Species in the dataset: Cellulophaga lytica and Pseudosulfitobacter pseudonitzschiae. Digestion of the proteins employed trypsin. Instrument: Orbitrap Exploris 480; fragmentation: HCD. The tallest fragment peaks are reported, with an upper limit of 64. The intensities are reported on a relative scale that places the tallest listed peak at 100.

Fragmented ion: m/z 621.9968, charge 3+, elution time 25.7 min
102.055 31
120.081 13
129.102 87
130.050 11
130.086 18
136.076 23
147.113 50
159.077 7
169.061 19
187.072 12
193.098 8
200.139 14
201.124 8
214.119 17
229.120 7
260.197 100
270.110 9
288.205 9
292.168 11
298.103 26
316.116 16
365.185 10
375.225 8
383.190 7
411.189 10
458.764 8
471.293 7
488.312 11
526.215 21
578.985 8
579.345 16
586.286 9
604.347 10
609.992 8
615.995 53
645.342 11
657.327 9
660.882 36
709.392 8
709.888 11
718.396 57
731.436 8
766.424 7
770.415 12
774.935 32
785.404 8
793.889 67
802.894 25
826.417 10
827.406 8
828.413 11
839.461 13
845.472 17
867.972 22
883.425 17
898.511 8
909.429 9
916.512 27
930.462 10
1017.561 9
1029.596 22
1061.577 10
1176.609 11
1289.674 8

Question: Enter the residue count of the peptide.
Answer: The peptide is 16 residues long.

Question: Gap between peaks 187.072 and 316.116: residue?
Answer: The gap amounts to 129.044; the matching residue is glutamate (E) at residue mass 129.043.

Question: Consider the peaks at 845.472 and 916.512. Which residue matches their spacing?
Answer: The separation is 71.040, consistent with alanine (A) at residue mass 71.037.

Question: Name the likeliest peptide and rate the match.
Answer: EGELDYKLANDKIDIK [confident]

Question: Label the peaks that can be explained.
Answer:
a(1): 102.06
y(1)-18: 129.10
y(1)-17: 130.09
immonium Y: 136.08
y(1): 147.11
a(2): 159.08
b(2)-18: 169.06
b(2): 187.07
internal-LD-28: 201.12
internal-LD: 229.12
y(2): 260.20
internal-YK: 292.17
b(3)-18: 298.10
b(3): 316.12
y(3): 375.23
b(4)-18: 411.19
y(8)(2+): 458.76
y(4): 488.31
b(5)-18: 526.22
y(15)(3+): 578.99
y(10)(2+): 579.35
precursor-18(3+): 616.00
y(11)(2+): 660.88
y(12)-18(2+): 709.39
y(12)-17(2+): 709.89
y(12)(2+): 718.40
y(6): 731.44
y(13)-17(2+): 766.42
y(13)(2+): 774.94
b(14)-18(2+): 793.89
b(14)(2+): 802.89
y(14)(2+): 839.46
y(7): 845.47
y(15)(2+): 867.97
y(8)-18: 898.51
y(8): 916.51
b(8)-18: 930.46
y(9): 1029.60